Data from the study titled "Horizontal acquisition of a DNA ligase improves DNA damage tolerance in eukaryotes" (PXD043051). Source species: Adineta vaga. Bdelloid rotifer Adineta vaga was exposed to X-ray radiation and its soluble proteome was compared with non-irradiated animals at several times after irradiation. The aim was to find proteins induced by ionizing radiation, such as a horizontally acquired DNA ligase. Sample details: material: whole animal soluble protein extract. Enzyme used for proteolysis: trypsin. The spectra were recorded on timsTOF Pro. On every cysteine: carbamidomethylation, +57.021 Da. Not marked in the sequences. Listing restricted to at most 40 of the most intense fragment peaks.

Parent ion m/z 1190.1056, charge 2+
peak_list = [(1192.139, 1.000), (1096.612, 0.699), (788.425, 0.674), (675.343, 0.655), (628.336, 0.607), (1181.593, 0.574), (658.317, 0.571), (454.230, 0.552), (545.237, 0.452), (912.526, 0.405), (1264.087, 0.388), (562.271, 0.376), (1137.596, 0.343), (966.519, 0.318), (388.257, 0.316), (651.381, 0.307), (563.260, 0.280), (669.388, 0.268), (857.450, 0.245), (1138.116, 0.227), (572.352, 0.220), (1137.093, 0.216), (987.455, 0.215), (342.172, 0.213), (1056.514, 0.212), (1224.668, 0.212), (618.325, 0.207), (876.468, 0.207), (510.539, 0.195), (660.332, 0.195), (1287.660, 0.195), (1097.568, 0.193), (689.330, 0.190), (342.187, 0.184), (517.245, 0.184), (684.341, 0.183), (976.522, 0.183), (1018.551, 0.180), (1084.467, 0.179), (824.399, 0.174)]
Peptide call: QGYNVILSTPWYLNYISYGK, probability 90%
Mods: none; Error: +0.8 ppm; Bonds covered: 6 of 19; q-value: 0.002; Precursor neutral mass: 2378.197 Da; Order not shown by the fragments: Q1-G2, Y3-V5, S8-T9, P10-I16, S17-K20
Ions assigned: y(4) (454.230) | y(18)(2+) (1097.568) | b(5) (562.271) | b(6) (675.343) | b(7) (788.425) | b(9) (976.522) | b(5)-17 (545.237) | b(6)-17 (658.317) | b(8)-18 (857.450) | p-17(2+) (1181.593)